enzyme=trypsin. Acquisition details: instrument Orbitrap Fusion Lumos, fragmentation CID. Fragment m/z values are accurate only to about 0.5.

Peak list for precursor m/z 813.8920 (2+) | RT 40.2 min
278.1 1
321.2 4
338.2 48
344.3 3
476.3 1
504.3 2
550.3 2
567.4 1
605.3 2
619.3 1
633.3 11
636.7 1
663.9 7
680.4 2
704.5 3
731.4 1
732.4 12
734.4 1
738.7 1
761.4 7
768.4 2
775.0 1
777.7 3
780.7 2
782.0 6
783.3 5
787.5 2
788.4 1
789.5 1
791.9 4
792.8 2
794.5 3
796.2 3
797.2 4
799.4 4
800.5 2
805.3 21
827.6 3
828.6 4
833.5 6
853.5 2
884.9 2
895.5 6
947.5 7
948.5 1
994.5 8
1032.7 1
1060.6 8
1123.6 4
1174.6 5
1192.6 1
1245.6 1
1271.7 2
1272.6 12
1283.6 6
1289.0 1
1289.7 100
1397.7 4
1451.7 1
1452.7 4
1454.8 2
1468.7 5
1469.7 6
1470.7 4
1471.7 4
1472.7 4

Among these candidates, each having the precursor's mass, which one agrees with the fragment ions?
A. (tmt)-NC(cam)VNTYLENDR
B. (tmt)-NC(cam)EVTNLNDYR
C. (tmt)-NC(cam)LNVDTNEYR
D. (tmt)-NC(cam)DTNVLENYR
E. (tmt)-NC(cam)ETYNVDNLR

Select B ((tmt)-NC(cam)EVTNLNDYR). Matches (b and y ions) = 5 for A, 18 for B, 9 for C, 8 for D and 8 for E.

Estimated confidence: 99%
Assignments: 321.2: y2-NH3 | 338.2: y2 | 344.3: b1 | 504.3: b2 | 605.3: a3 | 633.3: b3 | 704.5: a4 | 732.4: b4 | 794.5: y6 | 833.5: b5 | 895.5: y7 | 947.5: b6 | 948.5: b6 isotope | 994.5: y8 | 1060.6: b7 | 1123.6: y9 | 1174.6: b8 | 1271.7: b9-H2O | 1272.6: b9-NH3 | 1283.6: y10 | 1289.7: b9 | 1452.7: b10